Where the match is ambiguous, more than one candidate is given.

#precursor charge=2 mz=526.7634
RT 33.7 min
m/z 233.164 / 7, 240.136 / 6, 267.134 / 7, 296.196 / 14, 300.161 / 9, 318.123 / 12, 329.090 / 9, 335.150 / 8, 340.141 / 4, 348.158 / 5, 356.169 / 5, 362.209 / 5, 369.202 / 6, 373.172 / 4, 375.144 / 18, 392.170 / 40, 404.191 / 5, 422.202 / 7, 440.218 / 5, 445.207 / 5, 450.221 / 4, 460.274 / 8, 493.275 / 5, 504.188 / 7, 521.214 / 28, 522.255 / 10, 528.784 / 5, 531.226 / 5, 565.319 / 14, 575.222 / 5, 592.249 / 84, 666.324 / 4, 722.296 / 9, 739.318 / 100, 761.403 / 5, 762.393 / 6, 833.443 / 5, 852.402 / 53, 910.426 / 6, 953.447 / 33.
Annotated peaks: 296.196 is b3-18, 318.123 is y2-17, 335.150 is y2, 348.158 is internal FAE, 362.209 is internal TLF, 375.144 is y3-17, 392.170 is y3, 504.188 is y4-17, 521.214 is y4, 575.222 is y5-17, 592.249 is y5, 722.296 is y6-17, 739.318 is y6, 852.402 is y7, 953.447 is y8
Sequences that fit:
  VTLFAEGC[Carbamidomethyl]R (confidence 99%)
Calculated mass: 1051.5121 Da
Cleavages seen: 7 of 8
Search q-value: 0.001
Observed mass: 1051.512 Da
Residues whose order the peaks leave open: C8-R9

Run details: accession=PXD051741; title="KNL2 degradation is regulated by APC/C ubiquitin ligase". Source organism: Arabidopsis thaliana. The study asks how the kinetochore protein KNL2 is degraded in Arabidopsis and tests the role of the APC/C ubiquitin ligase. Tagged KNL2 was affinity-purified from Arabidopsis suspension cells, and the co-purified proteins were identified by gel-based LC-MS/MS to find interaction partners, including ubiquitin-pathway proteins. GS-tagged KNL2 was affinity-purified on IgG magnetic beads from PSB-D cell extracts, separated by SDS-PAGE, and the gel lanes were sliced and digested in-gel with trypsin. Peptides were run on a C18 nanoLC coupled to a maXis plus UHR-QTOF with DDA and CID. Sample conditions: extract: IgG bead affinity purification, in-gel tryptic digest. Digestion protease: trypsin. Instrument of acquisition: maXis.